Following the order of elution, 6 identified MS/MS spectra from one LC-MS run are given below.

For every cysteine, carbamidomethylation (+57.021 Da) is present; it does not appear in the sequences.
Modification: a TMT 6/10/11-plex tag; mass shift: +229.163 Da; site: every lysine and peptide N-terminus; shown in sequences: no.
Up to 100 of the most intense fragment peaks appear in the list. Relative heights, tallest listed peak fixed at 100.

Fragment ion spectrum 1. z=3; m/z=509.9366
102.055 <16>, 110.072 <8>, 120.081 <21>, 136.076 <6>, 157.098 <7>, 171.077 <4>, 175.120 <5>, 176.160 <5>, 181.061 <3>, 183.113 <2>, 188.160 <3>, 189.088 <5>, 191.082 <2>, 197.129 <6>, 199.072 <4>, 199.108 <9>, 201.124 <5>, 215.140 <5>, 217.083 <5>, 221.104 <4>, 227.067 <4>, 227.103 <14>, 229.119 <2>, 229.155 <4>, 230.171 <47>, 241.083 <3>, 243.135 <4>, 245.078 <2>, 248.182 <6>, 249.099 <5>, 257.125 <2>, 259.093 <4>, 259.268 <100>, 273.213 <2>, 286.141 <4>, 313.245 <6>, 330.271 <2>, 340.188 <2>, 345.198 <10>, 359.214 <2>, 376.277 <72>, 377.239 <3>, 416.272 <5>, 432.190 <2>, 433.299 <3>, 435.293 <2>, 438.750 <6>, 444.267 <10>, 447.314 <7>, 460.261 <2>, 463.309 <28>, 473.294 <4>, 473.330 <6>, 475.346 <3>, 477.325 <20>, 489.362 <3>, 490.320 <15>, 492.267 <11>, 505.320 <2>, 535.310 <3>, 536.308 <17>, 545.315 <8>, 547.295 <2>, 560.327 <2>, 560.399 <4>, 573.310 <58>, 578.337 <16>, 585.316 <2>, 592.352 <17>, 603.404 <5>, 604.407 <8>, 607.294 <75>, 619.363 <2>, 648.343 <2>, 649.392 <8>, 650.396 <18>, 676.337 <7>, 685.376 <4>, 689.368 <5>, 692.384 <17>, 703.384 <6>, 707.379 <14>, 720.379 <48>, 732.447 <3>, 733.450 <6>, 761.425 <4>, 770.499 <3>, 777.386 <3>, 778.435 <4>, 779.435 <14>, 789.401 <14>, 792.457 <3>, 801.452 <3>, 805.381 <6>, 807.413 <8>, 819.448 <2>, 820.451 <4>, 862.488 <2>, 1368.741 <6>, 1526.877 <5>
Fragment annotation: 376.28 y1+ | 477.33 y2+ | 592.35 y3+ | 377.24 b1+ | 492.27 b2+ | 607.29 b3+ | 720.38 b4+ | 807.41 b5+ | 703.38 y4-H2O+ | 789.40 b5-H2O+ | 692.38 a4+ | 102.06 imm. E | 120.08 imm. F | 230.17 intact tag
Top candidate: FDDLSEDTK
P(correct): 99%
Theoretical neutral mass: 1526.7870 Da
From protein: Carboxypeptidase 1 (ypwA, P50848)
Order not shown by the fragments: none
Probably co-isolated: DVEFVEDSK/3 at m/z 509.28, with 444.27 b2+ | 463.31 y2+ | 573.31 b3+ | 578.34 y3+ | 707.38 y4+ | 819.45 b5+

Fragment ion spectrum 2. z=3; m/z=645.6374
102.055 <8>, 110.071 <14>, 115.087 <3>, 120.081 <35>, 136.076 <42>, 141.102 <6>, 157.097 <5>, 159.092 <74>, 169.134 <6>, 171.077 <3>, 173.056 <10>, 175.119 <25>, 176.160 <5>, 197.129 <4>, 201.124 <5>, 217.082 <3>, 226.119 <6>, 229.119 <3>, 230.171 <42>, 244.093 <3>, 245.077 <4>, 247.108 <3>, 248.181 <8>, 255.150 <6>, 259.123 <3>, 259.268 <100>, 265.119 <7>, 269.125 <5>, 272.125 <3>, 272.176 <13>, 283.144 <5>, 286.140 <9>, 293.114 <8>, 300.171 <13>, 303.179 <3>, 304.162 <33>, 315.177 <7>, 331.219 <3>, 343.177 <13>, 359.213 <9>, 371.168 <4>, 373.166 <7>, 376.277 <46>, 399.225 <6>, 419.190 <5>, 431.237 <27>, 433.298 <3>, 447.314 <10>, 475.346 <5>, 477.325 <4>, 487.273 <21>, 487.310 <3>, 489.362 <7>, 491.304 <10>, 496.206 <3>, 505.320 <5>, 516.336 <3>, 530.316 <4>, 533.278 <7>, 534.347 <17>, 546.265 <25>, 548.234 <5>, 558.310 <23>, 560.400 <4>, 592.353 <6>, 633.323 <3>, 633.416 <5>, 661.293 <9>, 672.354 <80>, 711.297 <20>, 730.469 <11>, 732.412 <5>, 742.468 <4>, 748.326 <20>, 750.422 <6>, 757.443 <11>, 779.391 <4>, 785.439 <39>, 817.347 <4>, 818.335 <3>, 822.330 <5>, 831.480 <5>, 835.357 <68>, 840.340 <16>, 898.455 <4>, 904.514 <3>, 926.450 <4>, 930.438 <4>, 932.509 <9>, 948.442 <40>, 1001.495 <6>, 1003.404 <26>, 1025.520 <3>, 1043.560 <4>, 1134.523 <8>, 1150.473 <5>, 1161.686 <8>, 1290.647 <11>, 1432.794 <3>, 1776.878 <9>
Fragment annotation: 175.12 y1+ | 304.16 y2+ | 419.19 y3+ | 548.23 y4+ | 711.30 y5+ | 840.34 y6+ | 1003.40 y7+ | 1150.47 y8+ | 359.21 b1+ | 487.27 b2+ | 558.31 b3+ | 672.35 b4+ | 785.44 b5+ | 932.51 b6+ | 822.33 y6-H2O+ | 331.22 a1+ | 530.32 a3+ | 757.44 a5+ | 904.51 a6+ | 102.06 imm. E | 120.08 imm. F | 136.08 imm. Y | 230.17 intact tag
Top candidate: EQANLFYEYEDER
P(correct): 99%
Theoretical neutral mass: 1933.8897 Da
From protein: Putative cysteine ligase BshC (bshC, P55342)
Order not shown by the fragments: none

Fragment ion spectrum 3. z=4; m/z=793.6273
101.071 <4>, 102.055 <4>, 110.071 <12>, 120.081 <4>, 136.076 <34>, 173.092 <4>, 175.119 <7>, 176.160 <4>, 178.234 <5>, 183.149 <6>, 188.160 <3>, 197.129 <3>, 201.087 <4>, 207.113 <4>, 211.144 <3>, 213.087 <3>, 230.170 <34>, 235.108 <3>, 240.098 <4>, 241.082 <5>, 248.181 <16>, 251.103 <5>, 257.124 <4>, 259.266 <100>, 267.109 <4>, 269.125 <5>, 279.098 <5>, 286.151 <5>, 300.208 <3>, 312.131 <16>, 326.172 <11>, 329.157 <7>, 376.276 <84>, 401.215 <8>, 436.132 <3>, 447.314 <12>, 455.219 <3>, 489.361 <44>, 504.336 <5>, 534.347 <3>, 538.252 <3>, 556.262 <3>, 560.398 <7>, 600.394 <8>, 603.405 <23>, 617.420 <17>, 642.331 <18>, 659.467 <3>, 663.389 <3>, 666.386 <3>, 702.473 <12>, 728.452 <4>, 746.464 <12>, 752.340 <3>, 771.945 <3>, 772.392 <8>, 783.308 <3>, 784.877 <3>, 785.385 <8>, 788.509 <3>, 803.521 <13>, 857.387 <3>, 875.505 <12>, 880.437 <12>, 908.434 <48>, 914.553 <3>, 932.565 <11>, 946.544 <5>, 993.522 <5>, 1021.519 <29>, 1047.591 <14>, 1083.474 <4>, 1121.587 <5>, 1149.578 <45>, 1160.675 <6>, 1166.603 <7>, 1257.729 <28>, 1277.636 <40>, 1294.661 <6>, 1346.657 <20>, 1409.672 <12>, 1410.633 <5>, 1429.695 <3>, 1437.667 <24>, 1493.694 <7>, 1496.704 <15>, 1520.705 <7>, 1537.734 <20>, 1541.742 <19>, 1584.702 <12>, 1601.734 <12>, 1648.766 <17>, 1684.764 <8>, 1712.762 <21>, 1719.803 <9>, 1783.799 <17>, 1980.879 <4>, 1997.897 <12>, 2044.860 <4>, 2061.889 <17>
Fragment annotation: 376.28 y1+ | 489.36 y2+ | 617.42 y3+ | 746.46 y4+ | 875.51 y5+ | 946.54 y6+ | 1166.60 b8+ | 1294.66 b9+ | 600.39 y3-NH3+ | 728.45 y4-H2O+ | 785.39 y11-NH3++ | 642.33 b4-NH3+ | 908.43 b6-NH3+ | 1021.52 b7-NH3+ | 1149.58 b8-NH3+ | 1277.64 b9-NH3+ | 1437.67 b10-NH3+ | 101.07 imm. Q | 102.06 imm. E | 110.07 imm. H | 136.08 imm. Y | 230.17 intact tag
Top candidate: QSVDEHLQQCMQAYDYAEEQLK
P(correct): 90%
Theoretical neutral mass: 3170.5054 Da
From protein: Uncharacterized protein YtzC (ytzC, O32073)
Order not shown by the fragments: Q1-Q8, C10-Y16

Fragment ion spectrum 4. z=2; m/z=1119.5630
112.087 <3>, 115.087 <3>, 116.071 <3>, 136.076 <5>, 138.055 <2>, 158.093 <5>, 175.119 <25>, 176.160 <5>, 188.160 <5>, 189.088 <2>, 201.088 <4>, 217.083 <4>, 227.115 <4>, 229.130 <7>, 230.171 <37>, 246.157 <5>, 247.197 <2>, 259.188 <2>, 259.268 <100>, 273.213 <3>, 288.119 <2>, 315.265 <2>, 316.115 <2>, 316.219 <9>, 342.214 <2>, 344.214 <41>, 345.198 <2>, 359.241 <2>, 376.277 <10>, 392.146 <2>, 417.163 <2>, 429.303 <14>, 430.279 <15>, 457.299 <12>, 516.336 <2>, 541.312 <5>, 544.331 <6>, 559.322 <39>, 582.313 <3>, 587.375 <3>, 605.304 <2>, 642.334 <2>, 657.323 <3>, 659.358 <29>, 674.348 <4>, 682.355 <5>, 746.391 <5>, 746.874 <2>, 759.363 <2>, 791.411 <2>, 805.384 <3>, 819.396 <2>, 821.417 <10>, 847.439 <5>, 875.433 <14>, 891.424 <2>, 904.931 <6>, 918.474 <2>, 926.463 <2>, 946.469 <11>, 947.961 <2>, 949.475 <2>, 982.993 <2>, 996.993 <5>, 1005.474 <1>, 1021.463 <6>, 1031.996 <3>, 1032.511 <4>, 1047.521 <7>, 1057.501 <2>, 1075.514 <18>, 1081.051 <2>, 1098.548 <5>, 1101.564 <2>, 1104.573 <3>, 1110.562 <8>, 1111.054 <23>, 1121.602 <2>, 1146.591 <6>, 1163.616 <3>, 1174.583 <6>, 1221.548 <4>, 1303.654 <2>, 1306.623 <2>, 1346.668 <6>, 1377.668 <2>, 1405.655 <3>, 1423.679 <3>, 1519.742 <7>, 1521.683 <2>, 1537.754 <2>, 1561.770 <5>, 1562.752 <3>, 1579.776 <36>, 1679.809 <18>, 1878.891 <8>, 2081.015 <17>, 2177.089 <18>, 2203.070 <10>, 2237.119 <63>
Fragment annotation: 175.12 y1+ | 246.16 y2+ | 359.24 y3+ | 430.28 y4+ | 559.32 y5+ | 674.35 y6+ | 821.42 y7+ | 1163.62 y10+ | 582.31 y10++ | 682.36 y12++ | 746.87 y13++ | 1579.78 y14+ | 891.42 y16++ | 947.96 y17++ | 344.21 b1+ | 457.30 b2+ | 544.33 b3+ | 659.36 b4+ | 746.39 b5+ | 875.43 b6+ | 946.47 b7+ | 1075.51 b8+ | 1174.58 b9+ | 1679.81 b13+ | 904.93 b14++ | 996.99 b16++ | 1032.51 b17++ | 158.09 y1-NH3+ | 229.13 y2-NH3+ | 342.21 y3-NH3+ | 541.31 y5-H2O+ | 657.32 y6-NH3+ | 1047.52 y9-NH3+ | 1146.59 y10-NH3+ | 1346.67 y12-NH3+ | 1561.77 y14-H2O+ | 1562.75 y14-NH3+ | 642.33 b4-NH3+ | 1057.50 b8-H2O+ | 316.22 a1+ | 429.30 a2+ | 516.34 a3+ | 847.44 a6+ | 918.47 a7+ | 1110.56 prec-H2O++ | 1111.05 prec-NH3++ | 189.09 SE-CO internal | 201.09 EA internal | 217.08 SE internal | 288.12 SEA internal | 316.12 DEA internal | 392.15 FDE internal | 417.16 SEAE internal | 112.09 imm. R-NH3 | 230.17 intact tag
Top candidate: NISDSEAEVSRFDEAIAR
P(correct): 99%
Theoretical neutral mass: 2237.1127 Da
From protein: Phosphoenolpyruvate-protein phosphotransferase (ptsI, P08838)
Order not shown by the fragments: S10-R11

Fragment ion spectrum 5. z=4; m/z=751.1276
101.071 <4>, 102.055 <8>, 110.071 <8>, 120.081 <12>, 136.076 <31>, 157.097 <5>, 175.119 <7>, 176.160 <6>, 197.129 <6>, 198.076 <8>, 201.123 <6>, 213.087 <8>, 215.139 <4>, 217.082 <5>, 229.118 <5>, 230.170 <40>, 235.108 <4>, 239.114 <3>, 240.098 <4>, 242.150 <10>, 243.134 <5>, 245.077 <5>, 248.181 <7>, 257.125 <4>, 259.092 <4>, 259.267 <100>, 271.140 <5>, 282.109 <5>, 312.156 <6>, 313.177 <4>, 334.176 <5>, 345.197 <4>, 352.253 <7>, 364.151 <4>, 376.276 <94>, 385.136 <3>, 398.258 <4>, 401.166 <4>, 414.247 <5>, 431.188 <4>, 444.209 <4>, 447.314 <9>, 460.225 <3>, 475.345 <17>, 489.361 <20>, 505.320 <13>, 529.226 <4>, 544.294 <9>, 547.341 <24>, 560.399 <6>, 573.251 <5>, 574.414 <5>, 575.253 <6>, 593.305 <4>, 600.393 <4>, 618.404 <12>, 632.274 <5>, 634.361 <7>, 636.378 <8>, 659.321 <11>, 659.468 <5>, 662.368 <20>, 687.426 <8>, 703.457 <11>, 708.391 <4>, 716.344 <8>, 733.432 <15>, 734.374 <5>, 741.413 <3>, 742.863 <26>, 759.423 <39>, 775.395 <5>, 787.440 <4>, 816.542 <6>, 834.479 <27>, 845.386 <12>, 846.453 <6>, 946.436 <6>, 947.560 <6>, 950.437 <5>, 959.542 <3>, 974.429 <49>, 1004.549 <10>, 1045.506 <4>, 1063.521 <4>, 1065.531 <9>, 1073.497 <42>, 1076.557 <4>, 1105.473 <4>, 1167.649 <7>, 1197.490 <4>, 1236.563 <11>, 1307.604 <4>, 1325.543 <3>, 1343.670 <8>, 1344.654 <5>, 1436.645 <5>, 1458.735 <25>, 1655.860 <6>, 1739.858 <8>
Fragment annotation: 376.28 y1+ | 489.36 y2+ | 618.40 y3+ | 733.43 y4+ | 834.48 y5+ | 947.56 y6+ | 1167.65 y8+ | 544.29 b3+ | 600.39 y3-H2O+ | 334.18 VYA internal | 364.15 YAE internal | 101.07 imm. Q | 102.06 imm. E | 136.08 imm. Y | 230.17 intact tag
Top candidate: ANENGEEVYAELASQGYITDEIK
P(correct): 90%
Theoretical neutral mass: 3000.4970 Da
From protein: Putative NAD(P)H nitroreductase YodC (yodC, P81102)
Order not shown by the fragments: A1-E3, N4-Q15, G16-Y17

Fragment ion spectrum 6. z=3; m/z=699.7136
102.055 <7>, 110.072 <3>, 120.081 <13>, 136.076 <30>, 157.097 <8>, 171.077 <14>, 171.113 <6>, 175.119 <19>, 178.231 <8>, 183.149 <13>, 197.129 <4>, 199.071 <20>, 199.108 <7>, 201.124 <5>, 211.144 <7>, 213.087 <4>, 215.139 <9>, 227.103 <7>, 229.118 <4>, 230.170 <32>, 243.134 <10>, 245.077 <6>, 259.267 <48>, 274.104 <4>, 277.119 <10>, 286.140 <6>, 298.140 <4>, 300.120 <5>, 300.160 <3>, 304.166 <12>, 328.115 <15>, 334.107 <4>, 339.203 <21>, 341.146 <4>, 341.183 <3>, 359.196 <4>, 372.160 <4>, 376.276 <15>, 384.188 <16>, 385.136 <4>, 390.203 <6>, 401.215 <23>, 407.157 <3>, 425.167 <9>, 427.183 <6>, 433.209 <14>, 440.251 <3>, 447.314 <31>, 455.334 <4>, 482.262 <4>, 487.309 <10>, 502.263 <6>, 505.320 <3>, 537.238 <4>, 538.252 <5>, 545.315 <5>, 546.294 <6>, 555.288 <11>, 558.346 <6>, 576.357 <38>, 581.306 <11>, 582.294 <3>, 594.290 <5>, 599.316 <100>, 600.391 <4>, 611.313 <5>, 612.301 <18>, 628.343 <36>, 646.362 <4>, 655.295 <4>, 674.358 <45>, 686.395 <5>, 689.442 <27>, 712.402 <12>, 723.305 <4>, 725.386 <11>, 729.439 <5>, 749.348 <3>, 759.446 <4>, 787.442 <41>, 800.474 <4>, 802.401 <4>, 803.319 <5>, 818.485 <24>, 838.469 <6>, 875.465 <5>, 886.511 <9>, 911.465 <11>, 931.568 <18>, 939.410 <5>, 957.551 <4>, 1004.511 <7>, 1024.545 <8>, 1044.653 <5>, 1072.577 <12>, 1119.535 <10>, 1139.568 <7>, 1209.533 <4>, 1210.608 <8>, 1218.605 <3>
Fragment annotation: 175.12 y1+ | 628.34 y5+ | 712.40 y13++ | 545.32 b3+ | 674.36 b4+ | 787.44 b5+ | 886.51 b6+ | 957.55 b7+ | 1072.58 b8+ | 611.31 y5-NH3+ | 646.36 a4+ | 759.45 a5+ | 102.06 imm. E | 230.17 intact tag
Top candidate: SVEELVADLNAVPENIR
P(correct): 90%
Theoretical neutral mass: 2096.1316 Da
From protein: Superoxide dismutase (sodA, E7EAW0)
Order not shown by the fragments: S1-E3, L9-V12, P13-I16

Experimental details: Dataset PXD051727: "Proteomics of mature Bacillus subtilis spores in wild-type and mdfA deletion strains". Sample species: Bacillus subtilis PY79. Sample conditions: strain: PY79; material: mature spores; extract: high pH reversed-phase peptide fraction; fraction: 1. Proteins were proteolysed with trypsin. Mass spectrometer: Orbitrap Fusion.